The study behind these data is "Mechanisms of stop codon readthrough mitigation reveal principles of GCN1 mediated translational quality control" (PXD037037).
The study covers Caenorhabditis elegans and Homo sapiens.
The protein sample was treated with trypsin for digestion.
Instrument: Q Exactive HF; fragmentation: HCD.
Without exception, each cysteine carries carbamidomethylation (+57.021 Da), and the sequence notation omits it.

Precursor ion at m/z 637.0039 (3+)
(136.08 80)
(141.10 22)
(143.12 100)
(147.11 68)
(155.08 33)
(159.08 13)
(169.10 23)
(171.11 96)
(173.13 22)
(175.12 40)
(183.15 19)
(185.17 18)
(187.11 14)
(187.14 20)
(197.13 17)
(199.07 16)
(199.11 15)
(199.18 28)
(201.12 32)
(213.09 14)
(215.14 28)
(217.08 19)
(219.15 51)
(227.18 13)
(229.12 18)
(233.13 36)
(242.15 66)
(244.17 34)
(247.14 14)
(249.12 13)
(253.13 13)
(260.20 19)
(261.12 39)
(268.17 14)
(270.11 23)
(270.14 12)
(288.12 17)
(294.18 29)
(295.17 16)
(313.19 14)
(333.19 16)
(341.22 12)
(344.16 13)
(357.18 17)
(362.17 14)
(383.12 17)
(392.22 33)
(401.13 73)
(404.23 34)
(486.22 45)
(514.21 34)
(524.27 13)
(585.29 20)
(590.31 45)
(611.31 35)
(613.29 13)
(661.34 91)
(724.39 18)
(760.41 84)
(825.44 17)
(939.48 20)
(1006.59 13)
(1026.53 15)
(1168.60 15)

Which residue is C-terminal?
K, that is, lysine.

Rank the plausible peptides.
AVAVASEITQNTLSTEFK
ID confidence: high, 99%
Not ruled out: none in contention

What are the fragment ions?
y1 at 147.11 | y2 at 294.18 | y4 at 524.27 | y5 at 611.31 | y6 at 724.39 | y7 at 825.44 | y8 at 939.48 | y10 at 1168.60 | b2 at 171.11 | b3 at 242.15 | b4 at 341.22 | a2 at 143.12 | internal ASE-H2O at 270.11 | internal ASE at 288.12 | internal TQN at 344.16